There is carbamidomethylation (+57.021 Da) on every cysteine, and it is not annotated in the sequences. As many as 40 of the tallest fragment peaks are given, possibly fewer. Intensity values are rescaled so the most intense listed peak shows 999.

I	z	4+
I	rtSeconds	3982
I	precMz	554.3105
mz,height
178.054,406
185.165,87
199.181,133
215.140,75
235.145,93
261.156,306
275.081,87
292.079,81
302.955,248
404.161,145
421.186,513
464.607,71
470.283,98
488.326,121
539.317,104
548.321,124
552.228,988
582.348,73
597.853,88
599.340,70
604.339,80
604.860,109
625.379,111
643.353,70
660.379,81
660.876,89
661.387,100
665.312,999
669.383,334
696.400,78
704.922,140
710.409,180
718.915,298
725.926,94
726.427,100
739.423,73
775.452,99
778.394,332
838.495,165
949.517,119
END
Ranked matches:
- KFLVHNVKELEVLLMCNK (prob. 99%)
Modifications: only the fixed ones
Elemental formula: C100H168N26O26S2
Share of listed intensity explained: 71%
Bond coverage: 12 of 17
Precursor neutral mass: 2213.213 Da
Stretches of unproven order: K1-V4, K8-E9, N17-K18
Annotation: 261.16 is y2+, 275.08 is int CN, 292.08 is int MC, 404.16 is y3-NH3+, 421.19 is y3+, 488.33 is b4+, 539.32 is b9-H2O++, 548.32 is b9++, 552.23 is y4+, 604.86 is b10++, 625.38 is b5+, 660.38 is b11-H2O++, 660.88 is b11-NH3++, 665.31 is y5+, 669.38 is b11++, 710.41 is b12-NH3++, 718.92 is b12++, 739.42 is b6+, 775.45 is b13++, 778.39 is y6+, 838.50 is b7+

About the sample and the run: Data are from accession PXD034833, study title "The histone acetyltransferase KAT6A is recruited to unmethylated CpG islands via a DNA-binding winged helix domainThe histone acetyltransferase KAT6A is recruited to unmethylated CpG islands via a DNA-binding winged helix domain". The sample was prepared from Homo sapiens. Affinity purification–mass spectrometry to identify interaction partners of the histone acetyltransferase KAT6A. FLAG-HA-tagged wild-type KAT6A, a winged helix WH1 KQ-AA DNA-binding mutant and a FLAG-HA-GFP control were stably expressed in HEK293 cells and immunoprecipitated, in biological triplicates. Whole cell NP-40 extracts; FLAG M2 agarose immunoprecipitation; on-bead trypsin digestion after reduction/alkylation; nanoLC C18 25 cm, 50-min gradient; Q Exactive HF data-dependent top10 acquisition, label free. Experimental condition: strain: HEK293; material: cells; extract: FLAG immunoprecipitation. Digestion was done with trypsin. The measurements used Q Exactive HF as the mass spectrometer and HCD for fragmentation.